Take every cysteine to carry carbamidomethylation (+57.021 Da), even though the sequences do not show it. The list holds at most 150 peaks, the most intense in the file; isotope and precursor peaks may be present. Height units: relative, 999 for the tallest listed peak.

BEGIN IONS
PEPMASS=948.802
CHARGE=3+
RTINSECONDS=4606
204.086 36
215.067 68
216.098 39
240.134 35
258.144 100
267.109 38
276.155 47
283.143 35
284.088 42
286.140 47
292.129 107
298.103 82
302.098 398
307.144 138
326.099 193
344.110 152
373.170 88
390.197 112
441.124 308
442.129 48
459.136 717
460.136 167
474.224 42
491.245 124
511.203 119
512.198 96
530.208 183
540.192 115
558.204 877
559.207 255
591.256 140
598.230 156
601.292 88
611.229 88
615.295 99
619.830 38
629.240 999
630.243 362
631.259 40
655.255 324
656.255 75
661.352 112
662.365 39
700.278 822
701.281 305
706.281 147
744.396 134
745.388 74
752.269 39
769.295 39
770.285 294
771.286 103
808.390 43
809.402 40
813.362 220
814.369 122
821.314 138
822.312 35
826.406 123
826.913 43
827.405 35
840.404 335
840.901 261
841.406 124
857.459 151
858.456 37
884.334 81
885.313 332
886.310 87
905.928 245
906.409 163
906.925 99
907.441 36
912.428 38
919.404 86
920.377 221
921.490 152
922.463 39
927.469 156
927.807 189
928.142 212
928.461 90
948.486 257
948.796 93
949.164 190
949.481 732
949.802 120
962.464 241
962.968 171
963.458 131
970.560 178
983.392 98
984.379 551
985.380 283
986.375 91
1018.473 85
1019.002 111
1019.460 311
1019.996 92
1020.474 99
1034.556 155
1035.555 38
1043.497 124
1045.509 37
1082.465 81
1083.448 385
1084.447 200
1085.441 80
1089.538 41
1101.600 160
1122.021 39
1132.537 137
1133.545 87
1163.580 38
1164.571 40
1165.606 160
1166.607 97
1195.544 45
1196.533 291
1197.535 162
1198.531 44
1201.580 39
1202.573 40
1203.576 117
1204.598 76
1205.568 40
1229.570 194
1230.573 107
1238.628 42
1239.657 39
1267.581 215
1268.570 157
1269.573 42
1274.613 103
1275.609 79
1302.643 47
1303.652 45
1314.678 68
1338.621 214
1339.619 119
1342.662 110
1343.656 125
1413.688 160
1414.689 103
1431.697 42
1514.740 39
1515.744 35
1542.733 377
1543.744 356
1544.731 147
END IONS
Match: IAGCIARDEGWLAEHMLIM(ox)GLTNEK
Conf.: 0.99
Modified residues: oxidation on M19
Backbone bonds with an ion: 13 of 24
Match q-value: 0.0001
Annotated peaks: 258.14 is y2-18, 276.16 is y2, 373.17 is y3-17, 390.20 is y3, 474.22 is y4-17, 491.25 is y4, 615.30 is b11^2+, 661.35 is y6, 808.39 is y7, 840.40 is b15^2+, 840.90 is b15^2+ isotope, 841.41 is b15^2+ 2nd isotope, 905.93 is b16^2+, 927.47 is prec-64^3+, 927.81 is prec-64^3+ isotope, 928.14 is prec-64^3+ 2nd isotope, 948.80 is prec^3+, 962.46 is b17^2+, 962.97 is b17^2+ isotope, 970.56 is y9-64, 1019.00 is b18^2+, 1034.56 is y9, 1035.56 is y9 isotope, 1043.50 is b10, 1101.60 is y10-64, 1165.61 is y10, 1166.61 is y10 isotope, 1201.58 is a11, 1202.57 is a11 isotope, 1229.57 is b11, 1230.57 is b11 isotope, 1302.64 is y11, 1303.65 is y11 isotope, 1342.66 is b12, 1343.66 is b12 isotope, 1413.69 is b13, 1414.69 is b13 isotope, 1431.70 is y12, 1514.74 is a14, 1515.74 is a14 isotope, 1542.73 is b14, 1543.74 is b14 isotope

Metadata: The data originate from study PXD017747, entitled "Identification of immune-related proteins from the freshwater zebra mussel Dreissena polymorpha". Sample species: Dreissena polymorpha. enzyme=trypsin. The measurements were made on Q Exactive HF.